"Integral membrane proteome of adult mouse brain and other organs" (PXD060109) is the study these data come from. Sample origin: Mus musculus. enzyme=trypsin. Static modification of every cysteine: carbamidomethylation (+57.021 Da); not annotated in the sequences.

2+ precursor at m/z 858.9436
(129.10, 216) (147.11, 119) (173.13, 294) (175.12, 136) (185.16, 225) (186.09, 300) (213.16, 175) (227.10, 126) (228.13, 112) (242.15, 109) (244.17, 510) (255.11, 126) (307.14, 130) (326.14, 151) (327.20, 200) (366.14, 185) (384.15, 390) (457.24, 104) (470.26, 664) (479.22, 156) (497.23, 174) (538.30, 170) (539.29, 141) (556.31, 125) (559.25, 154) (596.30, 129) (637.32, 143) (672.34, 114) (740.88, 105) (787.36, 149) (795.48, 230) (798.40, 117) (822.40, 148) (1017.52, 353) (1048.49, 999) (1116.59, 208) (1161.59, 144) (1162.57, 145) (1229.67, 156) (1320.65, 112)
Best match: VLNASAIPEGQFIDS(+27.99)K 35%
Peak assignments: 129.10 y1-H2O, 147.11 y1, 185.16 a2, 213.16 b2, 327.20 b3, 538.30 b6-H2O, 539.29 b6-NH3, 556.31 b6, 559.25 int(PEGQF), 637.32 y5, 672.34 int(PEGQFI), 822.40 y7, 1048.49 y9, 1161.59 y10